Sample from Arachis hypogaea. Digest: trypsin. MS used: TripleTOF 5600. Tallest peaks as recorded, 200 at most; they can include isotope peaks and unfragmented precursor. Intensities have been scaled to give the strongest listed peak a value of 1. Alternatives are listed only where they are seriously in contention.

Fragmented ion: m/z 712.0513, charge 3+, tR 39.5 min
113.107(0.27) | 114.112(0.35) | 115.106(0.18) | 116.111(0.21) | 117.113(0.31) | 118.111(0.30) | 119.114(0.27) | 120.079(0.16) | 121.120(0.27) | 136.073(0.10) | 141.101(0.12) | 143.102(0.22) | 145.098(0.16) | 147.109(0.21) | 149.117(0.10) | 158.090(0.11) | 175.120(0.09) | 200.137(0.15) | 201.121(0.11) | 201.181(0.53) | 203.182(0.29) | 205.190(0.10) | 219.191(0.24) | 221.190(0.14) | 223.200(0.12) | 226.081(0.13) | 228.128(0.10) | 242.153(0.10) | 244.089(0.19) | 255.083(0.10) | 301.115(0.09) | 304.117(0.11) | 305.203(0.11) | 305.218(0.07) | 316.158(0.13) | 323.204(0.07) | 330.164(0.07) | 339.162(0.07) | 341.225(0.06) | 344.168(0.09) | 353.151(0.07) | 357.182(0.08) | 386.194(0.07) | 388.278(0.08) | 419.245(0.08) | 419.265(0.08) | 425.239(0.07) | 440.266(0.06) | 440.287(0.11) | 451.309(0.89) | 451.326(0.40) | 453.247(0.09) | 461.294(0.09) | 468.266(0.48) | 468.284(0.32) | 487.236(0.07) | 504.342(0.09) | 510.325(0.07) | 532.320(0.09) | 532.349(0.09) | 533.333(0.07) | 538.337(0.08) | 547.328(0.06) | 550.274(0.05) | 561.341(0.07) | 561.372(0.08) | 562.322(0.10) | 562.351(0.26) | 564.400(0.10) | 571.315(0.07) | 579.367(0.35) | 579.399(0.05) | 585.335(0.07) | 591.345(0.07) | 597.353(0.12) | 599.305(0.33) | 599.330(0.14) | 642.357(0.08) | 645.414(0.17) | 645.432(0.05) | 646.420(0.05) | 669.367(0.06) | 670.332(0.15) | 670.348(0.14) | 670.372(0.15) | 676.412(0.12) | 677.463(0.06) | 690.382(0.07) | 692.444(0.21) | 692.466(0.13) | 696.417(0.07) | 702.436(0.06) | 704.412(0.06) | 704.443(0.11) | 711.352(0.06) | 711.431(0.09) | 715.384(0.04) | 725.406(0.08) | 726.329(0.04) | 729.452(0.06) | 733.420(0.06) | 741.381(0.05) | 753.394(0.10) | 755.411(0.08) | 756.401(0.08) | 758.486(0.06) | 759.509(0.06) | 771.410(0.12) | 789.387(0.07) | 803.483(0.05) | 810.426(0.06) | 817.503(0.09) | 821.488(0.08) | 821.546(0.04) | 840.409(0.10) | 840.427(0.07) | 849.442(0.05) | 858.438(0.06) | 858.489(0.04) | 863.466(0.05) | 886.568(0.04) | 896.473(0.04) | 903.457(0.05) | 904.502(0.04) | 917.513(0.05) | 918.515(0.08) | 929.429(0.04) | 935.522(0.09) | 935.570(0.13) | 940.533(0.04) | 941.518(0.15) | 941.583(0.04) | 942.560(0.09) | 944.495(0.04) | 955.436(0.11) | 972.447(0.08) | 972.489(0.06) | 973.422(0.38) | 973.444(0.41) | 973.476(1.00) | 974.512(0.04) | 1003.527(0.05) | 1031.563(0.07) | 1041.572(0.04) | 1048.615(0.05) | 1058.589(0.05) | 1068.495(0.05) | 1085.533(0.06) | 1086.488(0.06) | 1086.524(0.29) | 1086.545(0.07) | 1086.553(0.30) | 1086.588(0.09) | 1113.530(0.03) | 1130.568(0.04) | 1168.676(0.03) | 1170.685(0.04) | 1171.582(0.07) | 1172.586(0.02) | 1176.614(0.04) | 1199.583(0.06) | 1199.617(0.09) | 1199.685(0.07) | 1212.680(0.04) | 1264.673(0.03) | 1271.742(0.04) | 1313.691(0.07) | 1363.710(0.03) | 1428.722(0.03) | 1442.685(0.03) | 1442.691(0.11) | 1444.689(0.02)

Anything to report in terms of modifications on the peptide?
Yes (an iTRAQ 8-plex tag on the N-terminus and an iTRAQ 8-plex tag on K13).

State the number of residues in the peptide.
It has 13 residues.

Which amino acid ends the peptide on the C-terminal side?
K, that is, lysine.

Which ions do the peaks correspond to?
y1 at 451.33, y2 at 579.37, y3 at 692.47, y4 at 821.49, y6 at 1048.62, b1 at 468.28, b2 at 599.31, b3 at 670.35, b4 at 771.41, b5 at 858.44, b6 at 973.48, b7 at 1086.55, b8 at 1199.62, b9 at 1313.69, b10 at 1442.69, y2-NH3 at 562.35, y4-H2O at 803.48, y5-NH3 at 918.52, b4-H2O at 753.39, b5-H2O at 840.43, b6-H2O at 955.44, a1 at 440.29, a2 at 571.32, a3 at 642.36, immonium Y at 136.07, reporter at 113.11, reporter at 114.11, reporter at 115.11, reporter at 116.11, reporter at 117.11, reporter at 118.11, reporter at 119.11, reporter at 121.12

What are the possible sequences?
[iTRAQ8plex]-YMATSDLLNELQK[iTRAQ8plex]
Conf.: secure
Also possible: nothing close

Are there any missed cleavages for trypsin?
No missed cleavages.

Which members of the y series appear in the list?
y1, y2, y3, y4 and y6.

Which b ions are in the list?
b1, b2, b3, b4, b5, b6, b7, b8, b9 and b10.